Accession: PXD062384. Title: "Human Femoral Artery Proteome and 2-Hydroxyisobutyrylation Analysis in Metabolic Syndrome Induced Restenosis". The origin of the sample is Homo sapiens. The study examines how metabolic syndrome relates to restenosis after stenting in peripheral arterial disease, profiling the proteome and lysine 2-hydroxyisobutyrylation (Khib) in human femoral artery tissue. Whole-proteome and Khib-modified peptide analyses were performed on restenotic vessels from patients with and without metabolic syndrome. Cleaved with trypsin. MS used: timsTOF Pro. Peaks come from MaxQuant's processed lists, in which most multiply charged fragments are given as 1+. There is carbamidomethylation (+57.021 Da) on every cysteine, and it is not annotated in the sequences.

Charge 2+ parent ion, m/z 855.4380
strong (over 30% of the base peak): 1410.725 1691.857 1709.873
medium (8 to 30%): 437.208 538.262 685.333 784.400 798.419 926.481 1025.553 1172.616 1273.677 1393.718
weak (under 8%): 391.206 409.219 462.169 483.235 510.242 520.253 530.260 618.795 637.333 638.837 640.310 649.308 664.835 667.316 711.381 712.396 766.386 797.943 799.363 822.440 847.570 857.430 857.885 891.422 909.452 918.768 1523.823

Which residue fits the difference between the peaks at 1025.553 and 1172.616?
Observed difference: 147.063. Matching residue: phenylalanine (F). Residue mass: 147.068.

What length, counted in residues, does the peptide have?
16 amino acid residues.

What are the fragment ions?
711.381	y(7)
798.419	y(8)
926.481	y(9)
1025.553	y(10)
1172.616	y(11)
1273.677	y(12)
637.333	y(12) 2+
1410.725	y(13)
1523.823	y(14)
437.208	b(4)
538.262	b(5)
685.333	b(6)
784.400	b(7)
391.206	y(8)-NH3 2+
909.452	y(9)-NH3
1393.718	y(13)-NH3
520.253	b(5)-H2O
667.316	b(6)-H2O
766.386	b(7)-H2O
409.219	a(4)
1709.873	parent

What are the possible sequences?
N(+0.98)AIHTFVQSGSHLAAR [98%]

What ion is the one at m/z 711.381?
It is y(7) at m/z 711.381: the last 7 residues (GSHLAAR), charge 1+.

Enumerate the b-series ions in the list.
b4, b5, b6 and b7.

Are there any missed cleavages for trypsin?
No.